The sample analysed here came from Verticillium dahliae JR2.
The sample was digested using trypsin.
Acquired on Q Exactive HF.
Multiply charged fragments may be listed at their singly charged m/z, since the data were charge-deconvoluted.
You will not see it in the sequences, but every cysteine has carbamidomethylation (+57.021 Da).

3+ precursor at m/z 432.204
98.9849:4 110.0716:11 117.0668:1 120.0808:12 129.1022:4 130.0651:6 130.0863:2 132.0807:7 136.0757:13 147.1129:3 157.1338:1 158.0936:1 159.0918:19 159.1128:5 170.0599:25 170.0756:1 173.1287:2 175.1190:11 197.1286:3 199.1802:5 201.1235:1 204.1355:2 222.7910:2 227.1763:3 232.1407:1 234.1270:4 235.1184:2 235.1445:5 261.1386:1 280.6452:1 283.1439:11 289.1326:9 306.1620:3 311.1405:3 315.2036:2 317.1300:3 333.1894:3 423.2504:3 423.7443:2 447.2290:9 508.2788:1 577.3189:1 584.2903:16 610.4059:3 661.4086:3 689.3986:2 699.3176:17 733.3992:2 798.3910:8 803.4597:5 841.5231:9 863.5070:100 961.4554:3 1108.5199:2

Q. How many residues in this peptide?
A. 10 residues in total.

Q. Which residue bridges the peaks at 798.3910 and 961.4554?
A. Delta = 163.0644; match: tyrosine (Y) (residue mass 163.0633).

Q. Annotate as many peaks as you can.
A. H immonium 110.07; F immonium 120.08; Y immonium 136.08; y(1)-NH3 158.09; W immonium 159.09; y(1) 175.12; y(2) 232.14; a(2) 306.16; y(3) 333.19; y(4) 447.23; y(5) 584.29; y(6) 699.32; y(7) 798.39; y(8) 961.46; y(9) 1108.52

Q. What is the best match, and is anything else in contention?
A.
1. WFYVDHNTGR: confident